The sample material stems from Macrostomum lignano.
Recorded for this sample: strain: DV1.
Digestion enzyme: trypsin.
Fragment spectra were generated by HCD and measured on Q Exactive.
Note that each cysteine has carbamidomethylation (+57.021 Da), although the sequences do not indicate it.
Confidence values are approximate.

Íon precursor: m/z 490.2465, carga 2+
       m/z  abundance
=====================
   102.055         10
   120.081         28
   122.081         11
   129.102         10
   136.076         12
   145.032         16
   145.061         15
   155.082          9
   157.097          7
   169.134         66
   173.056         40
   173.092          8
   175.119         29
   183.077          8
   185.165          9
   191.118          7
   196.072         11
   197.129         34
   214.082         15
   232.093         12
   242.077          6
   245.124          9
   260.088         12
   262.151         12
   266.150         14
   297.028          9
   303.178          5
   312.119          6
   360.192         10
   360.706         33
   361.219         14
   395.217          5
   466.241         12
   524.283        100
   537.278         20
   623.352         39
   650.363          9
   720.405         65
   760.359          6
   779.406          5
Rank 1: DGSPVYVSR (99%)
Calculated monoisotopic mass: 978.4771 Da
Error: +1.4 ppm
Explained intensity: 69%
Residues the ladder does not order: D1-G2
Labelled peaks:
y1 175.119
y2 262.151
y3 361.219
y4 524.283
y5 623.352
y6 720.405
y6^2 360.706
b2 173.056
b3 260.088
y2-NH3 245.124
y5-H2O^2 303.178
y7-H2O^2 395.217
b3-H2O 242.077
a2 145.061
a3 232.093
internal PV-CO 169.134
internal PV 197.129
internal PVY 360.192
imm. Y 136.076
Another precursor seems to contribute: EAELAYQR, charge 2, m/z 490.25; its peaks: y3 466.241, y4 537.278, y5 650.363, y6 779.406